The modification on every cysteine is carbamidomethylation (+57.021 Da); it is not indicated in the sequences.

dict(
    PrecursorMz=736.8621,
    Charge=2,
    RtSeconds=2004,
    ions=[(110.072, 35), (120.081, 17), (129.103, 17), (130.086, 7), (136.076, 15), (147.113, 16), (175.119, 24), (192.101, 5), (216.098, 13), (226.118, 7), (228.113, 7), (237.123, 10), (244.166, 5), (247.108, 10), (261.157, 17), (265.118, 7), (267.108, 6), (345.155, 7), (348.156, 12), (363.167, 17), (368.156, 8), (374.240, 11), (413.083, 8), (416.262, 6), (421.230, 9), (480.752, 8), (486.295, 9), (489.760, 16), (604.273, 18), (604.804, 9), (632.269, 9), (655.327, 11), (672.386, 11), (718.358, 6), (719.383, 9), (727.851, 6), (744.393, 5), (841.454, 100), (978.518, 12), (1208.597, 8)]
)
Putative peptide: YTTEHPQAEQIR
Confidence: 99%
Protein: Protein F37C4.5 (F37C4.5, O44400)
Taxon: Caenorhabditis elegans
Neutral mass: 1471.710 Da
Matched peaks:
imm(H): 110.072
imm(Y): 136.076
y1: 175.119
PQ internal: 226.118
a2: 237.123
b2-H2O: 247.108
b2: 265.118
EH internal: 267.108
b3-H2O: 348.156
TEH internal: 368.156
y3: 416.262
y7++: 421.230
y8-H2O++: 480.752
y8++: 489.760
a5: 604.273
y10++: 604.804
b5: 632.269
y11++: 655.327
precursor-H2O++: 727.851
y6: 744.393
y7: 841.454
y8: 978.518
y10: 1208.597

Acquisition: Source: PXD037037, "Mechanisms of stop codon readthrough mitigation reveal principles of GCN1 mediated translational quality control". The study's record names Caenorhabditis elegans and Homo sapiens. Protein digestion was performed with trypsin. Instrument: Q Exactive HF; fragmentation: HCD.